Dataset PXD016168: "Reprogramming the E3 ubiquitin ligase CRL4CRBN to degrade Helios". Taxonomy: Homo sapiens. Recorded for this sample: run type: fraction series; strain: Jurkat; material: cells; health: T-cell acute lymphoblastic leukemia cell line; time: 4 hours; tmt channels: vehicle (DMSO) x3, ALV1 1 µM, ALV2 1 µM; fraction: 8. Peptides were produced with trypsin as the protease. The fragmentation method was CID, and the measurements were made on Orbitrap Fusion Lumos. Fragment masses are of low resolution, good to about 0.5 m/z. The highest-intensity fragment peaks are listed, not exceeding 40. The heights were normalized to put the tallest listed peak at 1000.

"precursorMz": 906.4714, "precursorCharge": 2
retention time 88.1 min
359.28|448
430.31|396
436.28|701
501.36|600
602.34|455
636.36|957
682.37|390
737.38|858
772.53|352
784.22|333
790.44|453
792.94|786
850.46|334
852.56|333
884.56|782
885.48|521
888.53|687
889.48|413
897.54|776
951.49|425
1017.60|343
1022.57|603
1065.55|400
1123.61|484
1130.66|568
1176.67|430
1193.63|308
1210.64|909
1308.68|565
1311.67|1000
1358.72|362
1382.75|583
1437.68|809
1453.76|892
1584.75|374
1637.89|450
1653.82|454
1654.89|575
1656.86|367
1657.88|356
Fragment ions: 682.37 -> y6, 852.56 -> y8, 1022.57 -> y10, 1123.61 -> y11, 1210.64 -> y12, 1311.67 -> y13, 1382.75 -> y14, 1453.76 -> y15, 359.28 -> b1, 430.31 -> b2, 501.36 -> b3, 602.34 -> b4, 790.44 -> b6, 1017.60 -> b9, 1130.66 -> b10, 1637.89 -> b15, 772.53 -> b6-H2O, 897.54 -> parent-H2O²⁺
Suggested sequence: [+229.1629]-EAATSTLGGLGFSSER
Probability: 99%
Could also be: nothing close
PTMs: a TMT 6/10/11-plex tag on the N-terminus
Explained intensity: 46%
Bonds covered: 10 of 15
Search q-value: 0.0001
Observed mass: 1810.928 Da
Order taken from the database: L7-G8, G11-E15